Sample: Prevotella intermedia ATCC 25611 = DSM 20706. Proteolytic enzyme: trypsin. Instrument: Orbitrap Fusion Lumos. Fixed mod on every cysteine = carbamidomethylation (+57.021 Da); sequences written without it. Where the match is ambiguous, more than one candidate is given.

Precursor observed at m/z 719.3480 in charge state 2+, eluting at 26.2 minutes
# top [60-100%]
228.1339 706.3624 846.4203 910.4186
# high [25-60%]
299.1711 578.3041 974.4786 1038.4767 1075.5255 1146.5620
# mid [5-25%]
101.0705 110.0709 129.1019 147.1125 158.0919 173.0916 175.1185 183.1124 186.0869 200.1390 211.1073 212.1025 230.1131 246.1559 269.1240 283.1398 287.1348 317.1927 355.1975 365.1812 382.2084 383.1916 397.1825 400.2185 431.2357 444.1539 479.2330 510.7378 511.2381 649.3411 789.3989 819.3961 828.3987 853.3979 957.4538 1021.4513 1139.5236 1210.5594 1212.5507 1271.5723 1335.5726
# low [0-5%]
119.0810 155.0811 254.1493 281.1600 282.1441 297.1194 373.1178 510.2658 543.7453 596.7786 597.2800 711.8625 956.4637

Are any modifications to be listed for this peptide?
Yes, the peptide has oxidation on M7.

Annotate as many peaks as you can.
175.1185: y1 +R
246.1559: y2 +A
317.1927: y3 +A
431.2357: y4 +N
578.3041: y5 +F
649.3411: y6 +A
706.3624: y7 +G
853.3979: y8 +M[Oxidation]
910.4186: y9 +G
1038.4767: y10 +Q
1139.5236: y11 +T
1210.5594: y12 +A
228.1339: b2 +IN
299.1711: b3 +A
400.2185: b4 +T
158.0919: y1-NH3
789.3989: y8-CH4SO
846.4203: y9-CH4SO
974.4786: y10-CH4SO
1021.4513: y10-NH3
1075.5255: y11-CH4SO
1146.5620: y12-CH4SO
596.7786: y12-H2O 2+
211.1073: b2-NH3
281.1600: b3-H2O
282.1441: b3-NH3
382.2084: b4-H2O
383.1916: b4-NH3
510.2658: b5-H2O
200.1390: a2
155.0811: internal AT-H2O
173.0916: internal AT
186.0869: internal NA
212.1025: internal TQ-H2O
230.1131: internal TQ
269.1240: internal NAT-H2O
287.1348: internal NAT
101.0705: Imm-Q
597.2800: y12-H2O 2+ isotope

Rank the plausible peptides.
INATQGM[Oxidation]GAFNAAR
Confidence: very high
Other possibilities: none found

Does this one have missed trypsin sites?
Missed sites: 0.

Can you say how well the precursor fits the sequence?
The error is -1.1 ppm, given a calculated m/z of 719.3488.

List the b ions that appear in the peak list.
b2, b3 and b4.